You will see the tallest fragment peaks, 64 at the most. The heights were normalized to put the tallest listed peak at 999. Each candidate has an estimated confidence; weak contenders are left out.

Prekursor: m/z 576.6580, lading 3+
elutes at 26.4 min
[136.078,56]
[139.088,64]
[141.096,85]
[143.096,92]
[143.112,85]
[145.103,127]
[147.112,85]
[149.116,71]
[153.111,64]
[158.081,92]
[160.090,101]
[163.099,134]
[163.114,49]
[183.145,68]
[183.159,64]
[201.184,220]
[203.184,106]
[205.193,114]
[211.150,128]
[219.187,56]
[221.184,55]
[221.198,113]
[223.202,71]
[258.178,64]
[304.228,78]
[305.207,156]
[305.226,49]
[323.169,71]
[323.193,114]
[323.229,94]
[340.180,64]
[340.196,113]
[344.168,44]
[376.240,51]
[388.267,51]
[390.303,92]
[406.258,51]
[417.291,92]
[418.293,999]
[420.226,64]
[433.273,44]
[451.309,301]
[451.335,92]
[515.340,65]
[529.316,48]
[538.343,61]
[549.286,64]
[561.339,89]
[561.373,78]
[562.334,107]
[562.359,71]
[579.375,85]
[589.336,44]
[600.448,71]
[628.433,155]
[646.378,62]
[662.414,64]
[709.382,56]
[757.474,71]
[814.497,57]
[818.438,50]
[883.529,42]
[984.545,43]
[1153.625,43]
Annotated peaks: y_2+ (579.375) | b_1+ (418.293) | b_2+ (515.340) | b_3+ (628.433) | b_4+ (757.474) | b_5+ (814.497) | y_2-NH3+ (562.359) | y_3-CH4SO+ (662.414) | y_3-NH3+ (709.382) | b_6-H2O+ (883.529) | a_1+ (390.303) | a_3+ (600.448)
Sequences that fit:
1) (itraq8)-LPLEGSTM(ox)QK(itraq8) [high]
Chemical formula: C61[13C]14H130N18[15N]2O23S; Monoisotopic mass: 1726.9749 Da; Precursor error: -13.1 ppm; Bond coverage: 6 of 9; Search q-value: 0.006; Organism: Felis catus; Order not shown by the fragments: S6-M8, Q9-K10

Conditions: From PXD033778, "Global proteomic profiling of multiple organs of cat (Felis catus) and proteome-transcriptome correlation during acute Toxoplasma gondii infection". The sample under study is from Felis catus. The sample was digested using trypsin. Data acquired on TripleTOF 5600.